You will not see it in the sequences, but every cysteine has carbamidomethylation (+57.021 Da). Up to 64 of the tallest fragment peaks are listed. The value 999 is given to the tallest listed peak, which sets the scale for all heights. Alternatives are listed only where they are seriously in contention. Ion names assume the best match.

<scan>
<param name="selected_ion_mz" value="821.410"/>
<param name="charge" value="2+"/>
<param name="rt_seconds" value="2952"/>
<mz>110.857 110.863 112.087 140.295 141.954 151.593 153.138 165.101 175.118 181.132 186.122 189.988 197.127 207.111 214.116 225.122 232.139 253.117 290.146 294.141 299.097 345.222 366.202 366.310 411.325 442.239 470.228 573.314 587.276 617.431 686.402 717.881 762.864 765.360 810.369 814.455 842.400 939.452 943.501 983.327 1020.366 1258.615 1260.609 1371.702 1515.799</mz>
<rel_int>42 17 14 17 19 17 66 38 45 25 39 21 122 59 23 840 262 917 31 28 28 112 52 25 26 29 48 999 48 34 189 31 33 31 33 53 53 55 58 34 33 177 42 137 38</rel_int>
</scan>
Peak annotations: [(175.118, "y1"), (232.139, "y2"), (345.222, "y3"), (573.314, "y5"), (686.402, "y6"), (814.455, "y7"), (943.501, "y8"), (1258.615, "y11"), (1371.702, "y12"), (253.117, "b2-H2O"), (366.202, "b3-H2O"), (112.087, "R-NH3 immonium")]
Peptide candidates: {"(ac)-DLISNNEQLPMLGR": 0.99}
Modified residues: acetylation on the N-terminus | Calculated monoisotopic mass: 1640.8192 Da | Explained intensity: 60% | Bonds covered: 9 of 13 | Protein: HLA class II histocompatibility antigen gamma chain (CD74, P04233) | Position in protein: 22-35 | Organism: Homo sapiens | Neutral mass: 1640.805 Da | Order taken from the database: D1-L2, S4-N6, P10-M11

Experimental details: The specimen is from Homo sapiens. Enzyme used for proteolysis: trypsin. The data were collected using HCD fragmentation.